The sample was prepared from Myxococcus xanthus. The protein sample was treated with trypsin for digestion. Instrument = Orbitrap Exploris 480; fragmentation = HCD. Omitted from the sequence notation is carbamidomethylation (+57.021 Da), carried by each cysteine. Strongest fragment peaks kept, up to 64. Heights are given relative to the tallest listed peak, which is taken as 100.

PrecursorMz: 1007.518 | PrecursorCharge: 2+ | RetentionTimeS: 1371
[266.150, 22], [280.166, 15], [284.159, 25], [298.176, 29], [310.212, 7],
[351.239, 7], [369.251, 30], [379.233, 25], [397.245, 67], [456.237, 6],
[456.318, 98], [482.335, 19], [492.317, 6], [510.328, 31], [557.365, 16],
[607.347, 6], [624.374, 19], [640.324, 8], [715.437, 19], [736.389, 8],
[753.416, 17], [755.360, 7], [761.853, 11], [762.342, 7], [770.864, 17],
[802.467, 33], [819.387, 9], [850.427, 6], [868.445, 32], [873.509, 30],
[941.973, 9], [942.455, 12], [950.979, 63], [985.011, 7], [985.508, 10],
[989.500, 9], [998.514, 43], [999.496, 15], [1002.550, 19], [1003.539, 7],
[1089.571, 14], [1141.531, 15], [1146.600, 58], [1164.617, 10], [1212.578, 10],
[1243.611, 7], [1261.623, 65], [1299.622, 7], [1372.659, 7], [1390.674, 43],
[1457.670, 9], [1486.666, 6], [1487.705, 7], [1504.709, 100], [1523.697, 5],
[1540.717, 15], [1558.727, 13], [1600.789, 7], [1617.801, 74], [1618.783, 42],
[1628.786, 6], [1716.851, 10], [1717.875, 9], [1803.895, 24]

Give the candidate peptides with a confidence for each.
LPSVLNEDGSEASGTTPIVK - near certain

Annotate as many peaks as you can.
266.150 [PSV-18 internal], 280.166 [b3-18], 284.159 [PSV internal], 298.176 [b3], 310.212 [PIV internal], 369.251 [a4], 379.233 [b4-18], 397.245 [b4], 456.318 [y4], 482.335 [a5], 492.317 [b5-18], 510.328 [b5], 557.365 [y5], 607.347 [b6-17], 624.374 [b6], 715.437 [y7], 736.389 [b7-17], 753.416 [b7], 802.467 [y8], 850.427 [b8-18], 868.445 [b8], 873.509 [y9], 941.973 [y19-18^2], 942.455 [y19-17^2], 950.979 [y19^2], 985.508 [y10-17], 998.514 [parent-18^2], 1002.550 [y10], 1089.571 [y11], 1141.531 [b11], 1146.600 [y12], 1212.578 [b12], 1243.611 [y13-18], 1261.623 [y13], 1299.622 [b13], 1372.659 [y14-18], 1390.674 [y14], 1457.670 [b15], 1487.705 [y15-17], 1504.709 [y15], 1540.717 [b16-18], 1558.727 [b16], 1600.789 [y16-17], 1617.801 [y16], 1716.851 [y17], 1803.895 [y18]

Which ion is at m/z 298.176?
The signal at m/z 298.176 is annotated b3: the first 3 residues (LPS), charge 1+.

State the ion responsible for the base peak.
Ion: y15. m/z: 1504.709. Corresponds to the last 15 residues (NEDGSEASGTTPIVK), charge 1+.

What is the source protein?
Glycosyltransferase subfamily 4-like N-terminal domain-containing protein (Q6RW50), residues 584 to 603.

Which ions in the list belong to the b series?
b3, b4, b5, b6, b7, b8, b11, b12, b13, b15 and b16.